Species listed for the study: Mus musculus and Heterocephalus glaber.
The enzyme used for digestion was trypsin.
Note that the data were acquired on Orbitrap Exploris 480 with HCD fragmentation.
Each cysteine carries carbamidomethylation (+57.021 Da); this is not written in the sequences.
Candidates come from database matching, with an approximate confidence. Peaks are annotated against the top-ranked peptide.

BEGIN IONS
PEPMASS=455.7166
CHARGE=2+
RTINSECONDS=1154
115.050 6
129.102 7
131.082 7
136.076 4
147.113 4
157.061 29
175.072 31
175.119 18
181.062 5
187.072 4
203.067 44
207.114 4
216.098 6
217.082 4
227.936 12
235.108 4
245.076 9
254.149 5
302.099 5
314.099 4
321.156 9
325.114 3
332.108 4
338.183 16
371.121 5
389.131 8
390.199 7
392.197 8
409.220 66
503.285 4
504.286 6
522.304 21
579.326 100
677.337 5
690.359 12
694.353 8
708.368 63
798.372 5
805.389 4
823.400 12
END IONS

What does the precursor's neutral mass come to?
The value is 909.419 Da, the product of (m/z − 1.00728) and 2.

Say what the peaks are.
y5 = 579.326 | y3 = 409.220 | y6 = 708.368 | b2 = 203.067 | a2 = 175.072 | y4 = 522.304 | y1 = 175.119 | y2 = 338.183 | y6-H2O = 690.359 | y7 = 823.400 | internal-DE = 245.076 | y2-NH3 = 321.156 | b4 = 389.131 | y3-NH3 = 392.197 | internal-DEG = 302.099 | b4-H2O = 371.121 | imm Y = 136.076 | internal-DE-CO = 217.082 | b3 = 332.108 | internal-AY-CO = 207.114 | b3-H2O = 314.099 | y7-H2O = 805.389 | internal-EG = 187.072 | internal-AY = 235.108

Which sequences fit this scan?
SDEGIAYR
Match confidence: 99%

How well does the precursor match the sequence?
With a calculated m/z of 455.7169, the error comes to -0.6 ppm.